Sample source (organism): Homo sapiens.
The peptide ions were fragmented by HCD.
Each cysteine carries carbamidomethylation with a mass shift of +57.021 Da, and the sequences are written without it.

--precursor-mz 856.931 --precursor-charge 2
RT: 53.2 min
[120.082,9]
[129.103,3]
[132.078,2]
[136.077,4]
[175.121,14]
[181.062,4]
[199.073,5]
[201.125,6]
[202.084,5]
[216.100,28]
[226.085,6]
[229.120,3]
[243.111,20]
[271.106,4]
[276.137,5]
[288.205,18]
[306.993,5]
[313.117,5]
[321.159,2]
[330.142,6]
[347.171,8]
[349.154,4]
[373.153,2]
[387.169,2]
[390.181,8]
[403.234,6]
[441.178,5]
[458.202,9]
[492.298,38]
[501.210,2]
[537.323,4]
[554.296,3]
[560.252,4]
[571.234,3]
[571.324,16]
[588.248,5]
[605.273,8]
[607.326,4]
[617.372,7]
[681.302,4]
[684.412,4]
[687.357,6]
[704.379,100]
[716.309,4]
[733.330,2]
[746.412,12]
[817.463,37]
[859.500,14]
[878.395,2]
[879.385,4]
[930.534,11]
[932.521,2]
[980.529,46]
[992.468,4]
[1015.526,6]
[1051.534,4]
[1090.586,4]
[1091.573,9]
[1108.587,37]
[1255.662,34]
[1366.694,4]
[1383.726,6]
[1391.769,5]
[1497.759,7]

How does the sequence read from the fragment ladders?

Given a precursor m/z of 856.931 and a charge of 2+, the neutral mass equals 1711.847 Da.

y ladder, starting at 19.018 for water plus a proton, read from the C-terminus:
y1 175.121: +156.103 = R
y2 288.205: +113.084 = L/I
y4 492.298: +204.093 = maybe F + G; order not shown
y5 607.326: +115.028 = D
y6 704.379: +97.053 = P
y7 817.463: +113.084 = L/I
y8 980.529: +163.066 = Y
y9 1108.587: +128.058 = Q
y10 1255.662: +147.075 = F
y11 1383.726: +128.064 = Q
y12 1497.759: +114.033 = N
Difference between MH+ and the last y ion: 215.10 = maybe N + T, or Q + S; order not shown

b ladder, read from the N-terminal end, beginning with a proton (1.007):
b2 216.100: +215.093 = maybe N + T, or Q + S; order not shown
b3 330.142: +114.042 = N
b4 458.202: +128.060 = Q
b5 605.273: +147.071 = F
b6 733.330: +128.057 = Q

These steps get as far as [215.093 Da]NQFQYLPD[204.093 Da]LR, leaving the gaps open. Read L as L or I.

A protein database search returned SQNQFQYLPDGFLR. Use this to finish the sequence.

SQ accounts for the 215.093 gap (calc. 215.091).
GF accounts for the 204.093 gap (calc. 204.090).
Whole peptide: calculated 1711.832 Da, measured 1711.847.

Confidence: very strong
Peak identities:
y_1 175.121
y_2 288.205
y_4 492.298
y_5 607.326
y_6 704.379
y_7 817.463
y_8 980.529
y_9 1108.587
y_10 1255.662
y_11 1383.726
y_12 1497.759
b_2 216.100
b_3 330.142
b_4 458.202
b_5 605.273
b_6 733.330
y_6-NH3 687.357
y_9-H2O 1090.586
y_11-NH3 1366.694
b_2-NH3 199.073
b_3-NH3 313.117
b_4-NH3 441.178
b_5-NH3 588.248
b_6-NH3 716.309
b_7-H2O 878.395
int. QN 243.111
int. QF 276.137
int. NQF 390.181
imm. F 120.082
imm. Y 136.077